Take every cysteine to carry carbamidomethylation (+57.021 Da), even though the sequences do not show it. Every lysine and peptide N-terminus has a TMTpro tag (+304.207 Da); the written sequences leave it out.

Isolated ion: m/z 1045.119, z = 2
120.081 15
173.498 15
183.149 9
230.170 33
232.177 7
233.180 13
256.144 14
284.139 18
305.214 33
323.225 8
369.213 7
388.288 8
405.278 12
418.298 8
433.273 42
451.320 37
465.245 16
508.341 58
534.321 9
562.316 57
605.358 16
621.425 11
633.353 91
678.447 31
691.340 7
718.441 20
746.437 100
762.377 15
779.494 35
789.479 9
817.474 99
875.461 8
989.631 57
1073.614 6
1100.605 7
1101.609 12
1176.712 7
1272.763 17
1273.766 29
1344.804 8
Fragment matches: 451.320 [y1] | 508.341 [y2] | 621.425 [y3] | 678.447 [y4] | 779.494 [y5] | 989.631 [y7] | 1272.763 [y9] | 433.273 [b1] | 562.316 [b2] | 633.353 [b3] | 746.437 [b4] | 817.474 [b5] | 1100.605 [b7] | 405.278 [a1] | 534.321 [a2] | 605.358 [a3] | 718.441 [a4] | 789.479 [a5] | 256.144 [internal PW-CO] | 284.139 [internal PW] | 369.213 [internal PITG] | 305.214 [intact tag]
Proposed sequence: QEALAPWPITGLGK
Match confidence: 0.99
PTMs: only the fixed ones
Calculated monoisotopic mass: 2088.2229 Da
Bond coverage: 11 of 13
Measured neutral mass: 2088.223 Da
Order not fixed by the main ion series: P6-W7, P8-I9

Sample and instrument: Sampled organism(s): Rattus norvegicus. Proteolysis was carried out with trypsin. Mass spectrometer Orbitrap Fusion, fragmentation HCD.